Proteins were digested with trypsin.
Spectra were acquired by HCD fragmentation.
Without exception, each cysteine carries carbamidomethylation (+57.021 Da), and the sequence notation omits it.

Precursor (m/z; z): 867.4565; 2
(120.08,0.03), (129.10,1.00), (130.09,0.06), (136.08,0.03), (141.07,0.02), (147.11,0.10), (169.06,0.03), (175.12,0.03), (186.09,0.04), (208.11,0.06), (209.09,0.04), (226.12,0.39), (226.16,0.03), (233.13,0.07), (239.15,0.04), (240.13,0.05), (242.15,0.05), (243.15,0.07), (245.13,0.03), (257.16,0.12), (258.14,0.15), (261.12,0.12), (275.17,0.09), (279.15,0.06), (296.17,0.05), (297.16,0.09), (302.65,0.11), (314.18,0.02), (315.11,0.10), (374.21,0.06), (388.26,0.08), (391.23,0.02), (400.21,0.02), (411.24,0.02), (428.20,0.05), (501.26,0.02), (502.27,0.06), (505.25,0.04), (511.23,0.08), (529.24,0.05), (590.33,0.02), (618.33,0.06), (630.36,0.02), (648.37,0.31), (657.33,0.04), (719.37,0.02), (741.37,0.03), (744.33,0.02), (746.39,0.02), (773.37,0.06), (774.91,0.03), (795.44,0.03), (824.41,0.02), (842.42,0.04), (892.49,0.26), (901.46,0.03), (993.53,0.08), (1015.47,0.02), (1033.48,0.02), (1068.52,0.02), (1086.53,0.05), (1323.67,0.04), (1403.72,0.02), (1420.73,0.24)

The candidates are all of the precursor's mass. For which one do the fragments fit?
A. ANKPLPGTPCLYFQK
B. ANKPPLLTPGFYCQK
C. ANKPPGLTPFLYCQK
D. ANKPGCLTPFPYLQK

D fits best. b and y ion matches: 8 for A, 8 for B, 8 for C and 16 for D.

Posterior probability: 0.99
Fragment ions:
F immonium: 120.08
y1-H2O: 129.10
y1-NH3: 130.09
Y immonium: 136.08
y1: 147.11
b2-NH3: 169.06
b2: 186.09
y2-H2O: 257.16
y2-NH3: 258.14
y2: 275.17
b3-H2O: 296.17
b3-NH3: 297.16
b3: 314.18
internal-PGC: 315.11
internal-PYL: 374.21
y3: 388.26
b4: 411.24
internal-PGCL: 428.20
internal-PYLQ: 502.27
internal-PFPY: 505.25
internal-PGCLT: 529.24
internal-PFPYL: 618.33
y5: 648.37
b7: 741.37
internal-PFPYLQ: 746.39
y13 2+: 774.91
y6: 795.44
b8-H2O: 824.41
b8: 842.42
y7: 892.49
y8: 993.53
b10-H2O: 1068.52
b10: 1086.53
y11: 1323.67
y12-NH3: 1403.72
y12: 1420.73